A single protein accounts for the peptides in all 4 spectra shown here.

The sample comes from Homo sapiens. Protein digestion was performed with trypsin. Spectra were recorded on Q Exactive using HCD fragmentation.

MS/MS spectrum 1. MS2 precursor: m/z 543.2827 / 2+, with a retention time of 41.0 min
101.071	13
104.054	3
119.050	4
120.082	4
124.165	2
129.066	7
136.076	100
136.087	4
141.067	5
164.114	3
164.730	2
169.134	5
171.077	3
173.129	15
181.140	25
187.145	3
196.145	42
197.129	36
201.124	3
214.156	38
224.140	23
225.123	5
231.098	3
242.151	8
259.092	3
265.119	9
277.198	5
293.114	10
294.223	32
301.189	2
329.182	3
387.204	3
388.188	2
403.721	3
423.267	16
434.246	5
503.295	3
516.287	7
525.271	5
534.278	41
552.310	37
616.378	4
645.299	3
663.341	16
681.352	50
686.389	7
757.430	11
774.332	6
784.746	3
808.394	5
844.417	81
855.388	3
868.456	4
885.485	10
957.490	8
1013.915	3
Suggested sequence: QLYEEEIR(+6) [0.99]
Marked peaks:
| m/z | ion |
|---|---|
| 101.071 | a1 |
| 136.076 | imm(Y) |
| 164.114 | y1-NH3 |
| 181.140 | y1 |
| 214.156 | a2 |
| 224.140 | b2-H2O |
| 225.123 | b2-NH3 |
| 231.098 | int(EE-CO) |
| 242.151 | b2 |
| 259.092 | int(EE) |
| 265.119 | int(YE-CO) |
| 277.198 | y2-NH3 |
| 293.114 | int(YE) |
| 294.223 | y2 |
| 387.204 | b3-H2O |
| 388.188 | b3-NH3 |
| 423.267 | y3 |
| 534.278 | prec-H2O²⁺ |
| 552.310 | y4 |
| 663.341 | y5-H2O |
| 681.352 | y5 |
| 774.332 | b6-H2O |
| 844.417 | y6 |

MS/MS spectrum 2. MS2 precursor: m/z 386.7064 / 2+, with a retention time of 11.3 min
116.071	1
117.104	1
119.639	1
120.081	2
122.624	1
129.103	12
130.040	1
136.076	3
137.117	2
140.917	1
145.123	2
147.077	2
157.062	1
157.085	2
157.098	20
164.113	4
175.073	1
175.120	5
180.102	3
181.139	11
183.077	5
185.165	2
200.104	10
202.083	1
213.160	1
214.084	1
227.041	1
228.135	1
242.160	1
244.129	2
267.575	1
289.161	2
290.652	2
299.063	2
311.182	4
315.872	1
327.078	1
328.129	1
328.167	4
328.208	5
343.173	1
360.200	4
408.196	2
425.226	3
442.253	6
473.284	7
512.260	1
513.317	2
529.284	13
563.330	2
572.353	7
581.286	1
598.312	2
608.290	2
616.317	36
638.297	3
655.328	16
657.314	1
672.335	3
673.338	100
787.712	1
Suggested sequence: VGSSNFR(+6) [0.99]
Marked peaks:
| m/z | ion |
|---|---|
| 120.081 | imm(F) |
| 129.103 | a2 |
| 147.077 | int(SS-CO) |
| 157.062 | int(SS-H2O) |
| 157.098 | b2 |
| 164.113 | y1-NH3 |
| 175.073 | int(SS) |
| 181.139 | y1 |
| 202.083 | int(SN) |
| 244.129 | b3 |
| 311.182 | y2-NH3 |
| 328.167 | y6-H2O²⁺ |
| 328.208 | y2 |
| 425.226 | y3-NH3 |
| 442.253 | y3 |
| 512.260 | y4-NH3 |
| 529.284 | y4 |
| 616.317 | y5 |
| 655.328 | y6-H2O |
| 673.338 | y6 |

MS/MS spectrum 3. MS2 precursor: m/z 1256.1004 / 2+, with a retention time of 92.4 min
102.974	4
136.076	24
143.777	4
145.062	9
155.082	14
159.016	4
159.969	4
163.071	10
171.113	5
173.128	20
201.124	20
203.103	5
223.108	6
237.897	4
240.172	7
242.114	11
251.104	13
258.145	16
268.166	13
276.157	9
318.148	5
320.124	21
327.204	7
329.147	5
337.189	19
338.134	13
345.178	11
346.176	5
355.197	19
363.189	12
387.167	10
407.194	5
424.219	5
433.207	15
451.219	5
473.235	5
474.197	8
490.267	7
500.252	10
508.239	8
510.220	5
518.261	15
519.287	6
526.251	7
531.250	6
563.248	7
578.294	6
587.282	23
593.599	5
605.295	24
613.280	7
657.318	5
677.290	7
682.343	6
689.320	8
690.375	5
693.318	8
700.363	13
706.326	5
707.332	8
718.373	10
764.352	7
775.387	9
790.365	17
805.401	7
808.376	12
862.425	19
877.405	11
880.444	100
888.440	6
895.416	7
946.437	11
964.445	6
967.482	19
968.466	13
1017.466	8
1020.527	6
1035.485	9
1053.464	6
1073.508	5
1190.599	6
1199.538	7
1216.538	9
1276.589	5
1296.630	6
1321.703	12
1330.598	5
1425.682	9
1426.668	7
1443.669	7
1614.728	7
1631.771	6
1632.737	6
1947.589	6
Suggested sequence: TTSGYAGGLSSAYGGLTSPGLSYSLGS [0.99]
Marked peaks:
| m/z | ion |
|---|---|
| 136.076 | imm(Y) |
| 145.062 | y2-H2O |
| 163.071 | y2 |
| 203.103 | b2 |
| 242.114 | int(SPG) |
| 258.145 | y3-H2O |
| 268.166 | int(PGL) |
| 276.157 | y3 |
| 320.124 | int(SYS-H2O) |
| 329.147 | b4-H2O |
| 338.134 | int(SYS) |
| 345.178 | y4-H2O |
| 355.197 | int(SPGL) |
| 363.189 | y4 |
| 451.219 | int(LSYS) |
| 508.239 | y5-H2O |
| 510.220 | b5 |
| 518.261 | int(PGLSY) |
| 526.251 | y5 |
| 563.248 | b6-H2O |
| 605.295 | int(PGLSYS) |
| 613.280 | y6 |
| 677.290 | b8-H2O |
| 790.365 | b9-H2O |
| 808.376 | b9 |
| 862.425 | y9-H2O |
| 877.405 | b10-H2O |
| 880.444 | y9 |
| 895.416 | b10 |
| 964.445 | b11-H2O |
| 967.482 | y10 |
| 1035.485 | b12-H2O |
| 1216.538 | b13 |
| 1330.598 | b15 |
| 1425.682 | b16-H2O |
| 1443.669 | b16 |
| 1631.771 | b18 |

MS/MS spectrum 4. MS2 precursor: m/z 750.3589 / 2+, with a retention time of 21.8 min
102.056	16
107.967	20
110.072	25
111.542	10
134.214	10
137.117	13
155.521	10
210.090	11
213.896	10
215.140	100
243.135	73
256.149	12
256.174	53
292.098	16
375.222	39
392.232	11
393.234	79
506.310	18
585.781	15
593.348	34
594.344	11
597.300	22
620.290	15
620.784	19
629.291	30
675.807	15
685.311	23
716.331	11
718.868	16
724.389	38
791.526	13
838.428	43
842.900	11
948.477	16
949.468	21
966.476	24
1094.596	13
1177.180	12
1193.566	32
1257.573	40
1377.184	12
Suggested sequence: LESGM(ox)QNMSIHTK(+8) [0.99]
Marked peaks:
| m/z | ion |
|---|---|
| 102.056 | imm(E) |
| 110.072 | imm(H) |
| 137.117 | y1-H2O |
| 215.140 | a2 |
| 243.135 | b2 |
| 256.174 | y2 |
| 292.098 | int(SGM(ox)) |
| 375.222 | y3-H2O |
| 393.234 | y3 |
| 506.310 | y4 |
| 585.781 | y10²⁺ |
| 593.348 | y5 |
| 620.290 | y11-H2O²⁺ |
| 620.784 | y11-NH3²⁺ |
| 629.291 | y11²⁺ |
| 724.389 | y6 |
| 838.428 | y7 |
| 948.477 | y8-H2O |
| 949.468 | y8-NH3 |
| 966.476 | y8 |
| 1257.573 | y11 |

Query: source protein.
Keratin, type II cytoskeletal 8 (KRT8, P05787).

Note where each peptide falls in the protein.
VGSSNFR (41-47), QLYEEEIR (226-233), LESGMQNMSIHTK (402-414), TTSGYAGGLSSAYGGLTSPGLSYSLGS (415-441).

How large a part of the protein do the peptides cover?
55 of 483 residues covered (11%).